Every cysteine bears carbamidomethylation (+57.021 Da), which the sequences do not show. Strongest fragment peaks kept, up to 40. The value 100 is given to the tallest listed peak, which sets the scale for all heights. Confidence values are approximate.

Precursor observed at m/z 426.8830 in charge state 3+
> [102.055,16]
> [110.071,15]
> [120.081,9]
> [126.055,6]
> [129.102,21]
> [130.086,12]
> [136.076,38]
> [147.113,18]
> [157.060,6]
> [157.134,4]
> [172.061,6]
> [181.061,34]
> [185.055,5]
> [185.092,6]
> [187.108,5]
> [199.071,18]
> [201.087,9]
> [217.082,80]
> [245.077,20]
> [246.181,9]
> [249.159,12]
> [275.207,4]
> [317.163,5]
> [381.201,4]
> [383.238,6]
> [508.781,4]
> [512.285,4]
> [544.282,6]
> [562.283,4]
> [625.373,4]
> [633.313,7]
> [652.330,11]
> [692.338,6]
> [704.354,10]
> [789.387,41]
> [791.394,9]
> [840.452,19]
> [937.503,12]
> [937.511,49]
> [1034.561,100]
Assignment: DEPPSQLEHVK (confident)
Formula: C55H87N15O20
Theoretical neutral mass: 1277.6252 Da
Error: +1.6 ppm
Intensity explained: 61%
From protein: Apolipoprotein A-Ib (apoa1b, A0A0R4IKF0)
Position in protein: 23-33
Taxon: Danio rerio
Precursor neutral mass: 1277.627 Da
Termini: one end was not made by the enzyme
Order taken from the database: D1-E2, S5-Q6
Peak labels: {"147.113": "y1", "246.181": "y2", "383.238": "y3", "512.285": "y4", "625.373": "y5", "840.452": "y7", "937.511": "y8", "1034.561": "y9", "245.077": "b2", "129.102": "y1-H2O", "130.086": "y1-NH3", "508.781": "y9-H2O(2+)", "217.082": "a2", "185.092": "internal-PS", "652.330": "internal-PPSQLE", "692.338": "internal-PSQLEH", "102.055": "imm(E)", "110.071": "imm(H)"}

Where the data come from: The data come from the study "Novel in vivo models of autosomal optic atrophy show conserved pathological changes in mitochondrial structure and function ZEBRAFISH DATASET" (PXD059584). Organism of origin: Danio rerio. Recorded for this sample: material: larval heads. The digesting enzyme was trypsin. What were the spectra measured on? Q Exactive. Fragment m/z values are singly charged equivalents where a charge could be assigned, and as recorded otherwise.